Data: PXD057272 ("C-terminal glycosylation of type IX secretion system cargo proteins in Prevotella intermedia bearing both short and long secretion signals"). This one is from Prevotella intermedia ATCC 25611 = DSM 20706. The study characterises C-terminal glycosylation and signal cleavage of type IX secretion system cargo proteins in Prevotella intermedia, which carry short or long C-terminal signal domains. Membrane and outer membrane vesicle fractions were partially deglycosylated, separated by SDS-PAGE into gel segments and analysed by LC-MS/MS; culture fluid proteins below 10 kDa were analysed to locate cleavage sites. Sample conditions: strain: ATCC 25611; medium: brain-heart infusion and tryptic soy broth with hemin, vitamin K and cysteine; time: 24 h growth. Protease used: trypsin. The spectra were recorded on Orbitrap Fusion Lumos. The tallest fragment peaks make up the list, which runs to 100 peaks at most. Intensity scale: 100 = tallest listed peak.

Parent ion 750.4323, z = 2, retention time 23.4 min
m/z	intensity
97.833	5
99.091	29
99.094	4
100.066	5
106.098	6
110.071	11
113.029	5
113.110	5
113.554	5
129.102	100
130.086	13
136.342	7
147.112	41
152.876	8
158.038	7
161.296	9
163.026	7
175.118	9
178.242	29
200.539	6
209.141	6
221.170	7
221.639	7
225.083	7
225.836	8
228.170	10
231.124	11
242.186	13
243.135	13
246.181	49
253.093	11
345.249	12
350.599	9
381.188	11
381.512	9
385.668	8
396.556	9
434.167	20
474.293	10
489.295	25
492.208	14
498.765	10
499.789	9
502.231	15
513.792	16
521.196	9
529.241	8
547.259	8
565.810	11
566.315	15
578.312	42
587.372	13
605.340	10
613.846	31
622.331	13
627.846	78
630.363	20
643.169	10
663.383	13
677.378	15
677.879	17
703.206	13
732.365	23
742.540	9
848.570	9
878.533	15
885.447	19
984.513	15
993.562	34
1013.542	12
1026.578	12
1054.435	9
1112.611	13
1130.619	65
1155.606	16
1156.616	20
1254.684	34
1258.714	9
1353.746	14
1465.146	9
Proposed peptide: GAIKHDKYIEVVK
Confidence in the match: confident
Mods: none
Formula: C69H114N18O19
Explained intensity: 60%
Backbone bonds with an ion: 9 of 12
Protein match: Glutamine--fructose-6-phosphate aminotransferase [isomerizing] (glmS, A0A1P8JKJ2)
Protein positions: 430-442
Peak identities:
110.07	imm H
129.10	y(1)-H2O
130.09	y(1)-NH3
147.11	y(1)
228.17	y(2)-H2O
242.19	IK internal
243.14	IE internal
246.18	y(2)
253.09	HD internal
345.25	y(3)
381.19	KHD internal
474.29	y(4)
489.30	b(5)-H2O
513.79	b(9)^2
565.81	y(9)^2
566.32	y(9)^2 M+1
578.31	b(10)^2
587.37	y(5)
622.33	b(6)
627.85	b(11)^2
677.38	b(12)^2
677.88	b(12)^2 M+1
878.53	y(7)
993.56	y(8)
1026.58	b(9)
1112.61	y(9)-H2O
1130.62	y(9)
1155.61	b(10)
1156.62	b(10) M+1
1254.68	b(11)
1258.71	y(10)
1353.75	b(12)